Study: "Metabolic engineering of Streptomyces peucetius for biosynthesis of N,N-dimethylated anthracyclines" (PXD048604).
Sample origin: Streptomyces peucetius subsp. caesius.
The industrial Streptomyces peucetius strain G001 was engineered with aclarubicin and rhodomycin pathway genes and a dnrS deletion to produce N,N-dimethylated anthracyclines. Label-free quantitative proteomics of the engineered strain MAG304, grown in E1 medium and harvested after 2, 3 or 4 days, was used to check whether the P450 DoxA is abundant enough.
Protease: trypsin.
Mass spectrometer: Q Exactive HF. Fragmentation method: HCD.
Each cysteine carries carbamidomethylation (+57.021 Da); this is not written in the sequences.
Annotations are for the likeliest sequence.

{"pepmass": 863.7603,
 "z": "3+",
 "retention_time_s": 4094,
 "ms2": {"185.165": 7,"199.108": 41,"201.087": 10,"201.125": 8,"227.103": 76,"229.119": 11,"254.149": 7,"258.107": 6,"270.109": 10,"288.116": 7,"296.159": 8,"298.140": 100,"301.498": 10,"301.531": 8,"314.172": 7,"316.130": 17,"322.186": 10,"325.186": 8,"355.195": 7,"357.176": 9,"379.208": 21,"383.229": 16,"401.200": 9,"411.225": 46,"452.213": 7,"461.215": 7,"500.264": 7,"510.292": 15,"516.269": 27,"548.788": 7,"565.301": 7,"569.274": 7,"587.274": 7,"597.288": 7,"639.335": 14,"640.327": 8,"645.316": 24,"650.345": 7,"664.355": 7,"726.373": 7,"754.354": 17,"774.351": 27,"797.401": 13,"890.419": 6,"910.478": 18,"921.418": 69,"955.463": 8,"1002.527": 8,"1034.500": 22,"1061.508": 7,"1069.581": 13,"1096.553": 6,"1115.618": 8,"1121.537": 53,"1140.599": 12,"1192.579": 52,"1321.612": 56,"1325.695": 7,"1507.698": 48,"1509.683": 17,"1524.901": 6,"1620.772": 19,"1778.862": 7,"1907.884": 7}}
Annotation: y2 +FR (322.186) | y3 +G (379.208) | y4 +H (516.269) | y5 +E (645.316) | y6 +E (774.351) | y7 +F (921.418) | y7++ (461.215) | y8 +L (1034.500) | y9 +S (1121.537) | y10 +A (1192.579) | y11 +E (1321.612) | y12 +W (1507.698) | y12++ (754.354) | y13 +L (1620.772) | y15 +SA (1778.862) | y16 +E (1907.884) | b5-H2O (452.213) | b6-H2O (565.301) | b7-H2O (664.355) | internal TP (199.108) | internal EA (201.087) | internal PE (227.103) | internal VE (229.119) | internal ESA-H2O (270.109) | internal ESA (288.116) | internal EAL-H2O (296.159) | internal PEA (298.140) | internal EAL (314.172) | internal WE (316.130) | internal ESAL (401.200) | internal PEAL (411.225) | internal PEALV (510.292) | internal PEALVE (639.335)
What it could be:
  ATPEALVESALWEASLFEEHGFR - near certain, 99%
Modified residues: none
Calculated mass: 2588.2547 Da
Cleavages seen: 14 of 22
Protein: 4-hydroxy-3-methylbut-2-en-1-yl diphosphate synthase (flavodoxin) (ispG, A0ABY6IEX4)
Protein positions: 162-184
Measured neutral mass: 2588.259 Da